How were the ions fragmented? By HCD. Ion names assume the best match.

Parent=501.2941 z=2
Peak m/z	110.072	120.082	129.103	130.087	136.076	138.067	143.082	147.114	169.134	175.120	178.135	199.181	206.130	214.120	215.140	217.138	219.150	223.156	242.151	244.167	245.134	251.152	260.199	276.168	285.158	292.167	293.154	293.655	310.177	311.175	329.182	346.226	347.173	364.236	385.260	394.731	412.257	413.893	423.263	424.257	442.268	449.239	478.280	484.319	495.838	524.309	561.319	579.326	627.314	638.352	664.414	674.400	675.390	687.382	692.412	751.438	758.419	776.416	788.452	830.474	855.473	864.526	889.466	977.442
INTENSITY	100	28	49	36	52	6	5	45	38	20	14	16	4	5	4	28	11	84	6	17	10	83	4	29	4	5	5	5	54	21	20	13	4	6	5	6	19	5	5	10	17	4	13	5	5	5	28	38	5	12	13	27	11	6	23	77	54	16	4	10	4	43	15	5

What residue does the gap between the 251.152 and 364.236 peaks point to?
The residue mass of leucine or isoleucine (L/I) is 113.084, which matches the gap of 113.084.

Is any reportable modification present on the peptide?
No modification to report.

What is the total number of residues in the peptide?
Its length is 8 residues.

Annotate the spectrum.
147.11: y1 +K; 310.18: y2 +Y; 423.26: y3 +L; 524.31: y4 +T; 638.35: y5 +N; 751.44: y6 +L; 864.53: y7 +L; 251.15: b2 +HL; 364.24: b3 +L; 478.28: b4 +N; 579.33: b5 +T; 692.41: b6 +L; 855.47: b7 +Y; 129.10: y1-18; 130.09: y1-17; 292.17: y2-18; 293.15: y2-17; 346.23: b3-18; 561.32: b5-18; 674.40: b6-18; 675.39: b6-17; 223.16: a2; 664.41: a6; 215.14: int. TL; 311.18: int. LNT-18; 329.18: int. LNT; 442.27: int. LLNT; 110.07: imm(H); 136.08: imm(Y)

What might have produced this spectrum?
#1 HLLNTLYK	firm